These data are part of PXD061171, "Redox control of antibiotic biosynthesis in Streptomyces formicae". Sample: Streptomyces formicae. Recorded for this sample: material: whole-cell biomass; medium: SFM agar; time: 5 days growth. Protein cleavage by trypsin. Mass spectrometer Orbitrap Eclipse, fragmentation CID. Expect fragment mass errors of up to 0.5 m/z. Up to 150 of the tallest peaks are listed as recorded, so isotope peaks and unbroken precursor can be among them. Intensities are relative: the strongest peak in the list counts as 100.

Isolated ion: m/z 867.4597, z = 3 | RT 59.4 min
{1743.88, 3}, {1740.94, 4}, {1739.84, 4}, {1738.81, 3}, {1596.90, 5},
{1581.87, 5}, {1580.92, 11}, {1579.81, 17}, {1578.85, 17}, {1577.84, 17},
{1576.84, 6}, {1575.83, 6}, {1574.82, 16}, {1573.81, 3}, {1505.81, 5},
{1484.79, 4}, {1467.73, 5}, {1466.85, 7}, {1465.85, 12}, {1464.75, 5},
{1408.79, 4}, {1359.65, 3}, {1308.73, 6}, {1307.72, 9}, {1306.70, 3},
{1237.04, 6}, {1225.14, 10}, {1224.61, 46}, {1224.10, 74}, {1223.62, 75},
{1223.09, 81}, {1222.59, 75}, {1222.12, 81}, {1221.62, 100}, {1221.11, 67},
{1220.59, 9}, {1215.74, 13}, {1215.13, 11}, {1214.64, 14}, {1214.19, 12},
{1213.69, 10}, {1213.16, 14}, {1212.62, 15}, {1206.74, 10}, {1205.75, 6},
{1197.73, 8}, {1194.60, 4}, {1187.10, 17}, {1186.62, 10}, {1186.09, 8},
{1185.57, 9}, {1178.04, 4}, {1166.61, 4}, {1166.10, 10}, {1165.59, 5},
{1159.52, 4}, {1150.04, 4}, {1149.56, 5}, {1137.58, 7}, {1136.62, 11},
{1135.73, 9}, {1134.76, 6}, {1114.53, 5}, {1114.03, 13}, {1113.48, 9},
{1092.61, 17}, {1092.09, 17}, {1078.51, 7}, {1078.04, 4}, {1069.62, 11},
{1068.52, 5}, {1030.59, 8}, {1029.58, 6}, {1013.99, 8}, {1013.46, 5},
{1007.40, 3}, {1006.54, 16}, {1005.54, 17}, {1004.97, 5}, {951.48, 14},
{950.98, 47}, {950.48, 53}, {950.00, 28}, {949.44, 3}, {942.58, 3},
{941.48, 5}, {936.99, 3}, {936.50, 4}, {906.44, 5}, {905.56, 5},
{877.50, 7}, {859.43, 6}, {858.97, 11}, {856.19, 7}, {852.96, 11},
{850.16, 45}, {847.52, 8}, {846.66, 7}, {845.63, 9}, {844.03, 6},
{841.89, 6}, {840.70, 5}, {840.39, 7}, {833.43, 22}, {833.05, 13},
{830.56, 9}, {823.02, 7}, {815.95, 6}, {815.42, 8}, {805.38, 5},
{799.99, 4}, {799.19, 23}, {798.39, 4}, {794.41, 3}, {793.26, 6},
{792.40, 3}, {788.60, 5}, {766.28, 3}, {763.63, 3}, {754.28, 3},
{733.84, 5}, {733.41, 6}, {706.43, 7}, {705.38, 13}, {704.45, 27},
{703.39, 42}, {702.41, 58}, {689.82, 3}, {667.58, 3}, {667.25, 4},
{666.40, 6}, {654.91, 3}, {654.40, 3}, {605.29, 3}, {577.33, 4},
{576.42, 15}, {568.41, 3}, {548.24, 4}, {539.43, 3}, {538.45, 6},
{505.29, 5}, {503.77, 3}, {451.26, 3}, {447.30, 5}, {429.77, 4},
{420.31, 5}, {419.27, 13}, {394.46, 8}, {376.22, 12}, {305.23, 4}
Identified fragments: 376.22 b_1+ | 419.27 y_3+ | 420.31 y_3+ iso1 | 447.30 b_2+ | 576.42 b_3+ | 577.33 b_3+ iso1 | 605.29 y_5+ | 702.41 y_6+ | 805.38 b_5+ | 950.48 b_13++ | 1005.54 b_7+ | 1113.48 y_18++ | 1134.76 y_7+ | 1136.62 b_8+ | 1137.58 b_8+ iso1 | 1205.75 y_8+ | 1306.70 y_9+ | 1464.75 y_11+
Plausible peptides:
#1 [TMTpro]-AAEQTAEMGTTAK[TMTpro]PGEFPR (90%)
Modifications: a TMTpro tag on the N-terminus and a TMTpro tag on K13; Molecular formula: C100[13C]14H184N26[15N]4O36S; Error: +0.4 ppm; Share of listed intensity explained: 13%; Protein: Iron(III) dicitrate transport system, periplasmic iron-binding protein FecB (KY5_2361c, A0A291Q6N9); Location: 60-78; Species: Streptomyces formicae; Precursor neutral mass: 2599.357 Da; Stretches of unproven order: Q4-T5, A6-E7, G9-T10, G15-E16, F17-R19